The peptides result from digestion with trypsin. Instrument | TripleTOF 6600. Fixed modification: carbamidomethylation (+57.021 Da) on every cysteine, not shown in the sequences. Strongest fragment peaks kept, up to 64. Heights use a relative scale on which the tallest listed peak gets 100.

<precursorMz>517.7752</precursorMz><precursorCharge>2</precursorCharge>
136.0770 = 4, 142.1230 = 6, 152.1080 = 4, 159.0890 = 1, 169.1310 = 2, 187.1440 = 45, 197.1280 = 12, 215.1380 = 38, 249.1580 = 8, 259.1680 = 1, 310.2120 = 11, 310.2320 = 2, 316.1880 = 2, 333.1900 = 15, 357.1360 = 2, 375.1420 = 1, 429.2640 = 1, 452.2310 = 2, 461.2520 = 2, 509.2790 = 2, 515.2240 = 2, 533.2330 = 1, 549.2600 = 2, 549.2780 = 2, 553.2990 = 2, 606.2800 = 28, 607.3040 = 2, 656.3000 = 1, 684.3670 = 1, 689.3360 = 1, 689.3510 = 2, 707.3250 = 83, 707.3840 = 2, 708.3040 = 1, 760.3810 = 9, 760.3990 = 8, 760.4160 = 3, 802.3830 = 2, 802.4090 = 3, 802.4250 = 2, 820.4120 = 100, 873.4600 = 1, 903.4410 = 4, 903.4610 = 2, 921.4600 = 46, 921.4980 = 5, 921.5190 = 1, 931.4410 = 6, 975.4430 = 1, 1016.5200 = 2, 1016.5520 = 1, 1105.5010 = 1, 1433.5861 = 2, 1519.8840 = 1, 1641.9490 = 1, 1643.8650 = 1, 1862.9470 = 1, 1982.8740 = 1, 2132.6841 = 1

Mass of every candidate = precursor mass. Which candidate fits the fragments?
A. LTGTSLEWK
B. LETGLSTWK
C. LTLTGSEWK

C

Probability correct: 0.99
Fragment matches:
159.0890,imm W
187.1440,a_2
197.1280,b_2-H2O
215.1380,b_2
310.2120,b_3-H2O
333.1900,y_2
429.2640,b_4
452.2310,y_8-H2O^2
549.2600,y_4
606.2800,y_5
707.3250,y_6
802.4090,y_7-H2O
820.4120,y_7
903.4610,y_8-H2O
921.4600,y_8